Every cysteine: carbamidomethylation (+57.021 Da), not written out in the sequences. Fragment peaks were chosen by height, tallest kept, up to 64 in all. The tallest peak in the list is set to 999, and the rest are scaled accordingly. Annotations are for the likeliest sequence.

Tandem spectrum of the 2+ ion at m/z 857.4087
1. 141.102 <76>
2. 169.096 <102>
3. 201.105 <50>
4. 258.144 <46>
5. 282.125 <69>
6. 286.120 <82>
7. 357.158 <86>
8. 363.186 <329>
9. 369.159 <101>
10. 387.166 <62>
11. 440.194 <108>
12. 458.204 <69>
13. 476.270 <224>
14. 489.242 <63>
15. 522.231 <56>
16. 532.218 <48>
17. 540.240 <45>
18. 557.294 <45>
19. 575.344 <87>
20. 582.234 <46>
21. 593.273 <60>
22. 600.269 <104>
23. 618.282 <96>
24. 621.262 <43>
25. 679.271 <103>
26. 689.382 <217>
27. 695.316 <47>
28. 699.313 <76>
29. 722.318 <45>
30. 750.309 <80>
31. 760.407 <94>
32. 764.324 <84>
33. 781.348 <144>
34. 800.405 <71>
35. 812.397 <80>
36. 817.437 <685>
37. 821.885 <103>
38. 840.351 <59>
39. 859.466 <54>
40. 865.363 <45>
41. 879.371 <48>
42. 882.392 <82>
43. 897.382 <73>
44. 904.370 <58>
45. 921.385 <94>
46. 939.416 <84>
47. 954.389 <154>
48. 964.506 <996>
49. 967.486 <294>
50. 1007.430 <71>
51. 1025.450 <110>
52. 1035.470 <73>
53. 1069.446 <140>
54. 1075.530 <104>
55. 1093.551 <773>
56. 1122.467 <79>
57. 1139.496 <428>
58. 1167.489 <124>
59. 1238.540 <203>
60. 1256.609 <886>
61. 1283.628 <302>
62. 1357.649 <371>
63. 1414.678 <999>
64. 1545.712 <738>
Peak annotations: y3 363.186 | y4 476.270 | y5 575.344 | y6 689.382 | y7 760.407 | y8 817.437 | y9 964.506 | y10 1093.551 | y11 1256.609 | y12 1357.649 | y13 1414.678 | y14 1545.712 | y15(2+) 821.885 | b2 169.096 | b4 357.158 | b5 458.204 | b6 621.262 | b7 750.309 | b8 897.382 | b9 954.389 | b10 1025.450 | b11 1139.496 | b12 1238.540 | y2-H2O 258.144 | y8-NH3 800.405 | y10-H2O 1075.530 | b3-H2O 282.125 | b5-H2O 440.194 | b8-H2O 879.371 | b10-H2O 1007.430 | b11-NH3 1122.467 | a2 141.102 | a6 593.273 | a7 722.318 | internal-PMG 286.120 | internal-PMGT 387.166 | internal-PMGTYE 679.271
Leading candidate: APMGTYEFGANVISEK
Confidence: 0.99
Alternatives: -
Explained intensity: 78%
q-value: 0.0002
Protein: Mitochondrial import receptor subunit TOM40 (PPAR00522_LOCUS12529, A0A7S0V429)
Stretches of unproven order: S14-K16

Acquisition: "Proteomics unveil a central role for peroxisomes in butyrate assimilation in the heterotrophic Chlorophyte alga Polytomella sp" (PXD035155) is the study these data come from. Sampled organism(s): Polytomella sp. SAG 198.80. Sample conditions: strain: SAG 198.80; material: cells; medium: HBP medium with butyrate (1 gC/L); time: exponential growth phase. The proteins had been digested by trypsin. The instrument used was Q Exactive HF.